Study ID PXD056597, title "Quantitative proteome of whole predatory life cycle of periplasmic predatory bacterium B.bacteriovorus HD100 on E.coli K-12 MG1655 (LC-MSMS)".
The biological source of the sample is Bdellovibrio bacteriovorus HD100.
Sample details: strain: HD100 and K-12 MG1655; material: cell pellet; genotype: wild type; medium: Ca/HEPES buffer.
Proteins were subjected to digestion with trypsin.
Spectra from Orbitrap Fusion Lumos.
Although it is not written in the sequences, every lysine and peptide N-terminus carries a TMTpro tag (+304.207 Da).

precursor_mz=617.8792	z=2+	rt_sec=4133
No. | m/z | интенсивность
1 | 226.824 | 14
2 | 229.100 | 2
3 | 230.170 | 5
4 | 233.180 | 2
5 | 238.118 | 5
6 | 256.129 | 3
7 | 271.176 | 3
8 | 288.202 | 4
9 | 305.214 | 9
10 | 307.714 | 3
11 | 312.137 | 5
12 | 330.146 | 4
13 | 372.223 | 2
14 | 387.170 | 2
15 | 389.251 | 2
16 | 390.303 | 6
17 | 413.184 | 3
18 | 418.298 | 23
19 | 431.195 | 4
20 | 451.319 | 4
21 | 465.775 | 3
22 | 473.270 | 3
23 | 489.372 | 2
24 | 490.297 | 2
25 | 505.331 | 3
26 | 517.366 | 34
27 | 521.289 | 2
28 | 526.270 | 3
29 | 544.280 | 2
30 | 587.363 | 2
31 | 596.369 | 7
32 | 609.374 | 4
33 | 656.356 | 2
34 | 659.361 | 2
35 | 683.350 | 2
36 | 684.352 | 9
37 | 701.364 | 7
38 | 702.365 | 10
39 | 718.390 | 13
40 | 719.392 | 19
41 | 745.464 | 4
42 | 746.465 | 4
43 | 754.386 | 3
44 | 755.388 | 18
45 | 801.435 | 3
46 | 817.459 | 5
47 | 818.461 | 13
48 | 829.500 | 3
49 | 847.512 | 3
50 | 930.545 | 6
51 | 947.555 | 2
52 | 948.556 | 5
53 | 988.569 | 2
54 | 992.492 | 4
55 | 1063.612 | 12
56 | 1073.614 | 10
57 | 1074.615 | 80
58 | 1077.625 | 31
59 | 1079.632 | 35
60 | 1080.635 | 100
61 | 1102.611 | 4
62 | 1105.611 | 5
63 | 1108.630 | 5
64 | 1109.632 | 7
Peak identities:
288.202,y2+
389.251,y3+
490.297,y4+
718.390,y6+
817.459,y7+
418.298,b1+
517.366,b2+
745.464,b4+
947.555,b6+
271.176,y2-NH3+
372.223,y3-NH3+
473.270,y4-NH3+
701.364,y6-NH3+
390.303,a1+
489.372,a2+
305.214,intact tag
Shortlist:
1. LVPMTTIR, near certain
Modified residues: only the fixed ones | Error: -0.1 ppm | Share of listed intensity explained: 20% | Bond coverage: 5 of 7 | Protein's organism: Bdellovibrio bacteriovorus | Residues whose order the peaks leave open: P3-M4, I7-R8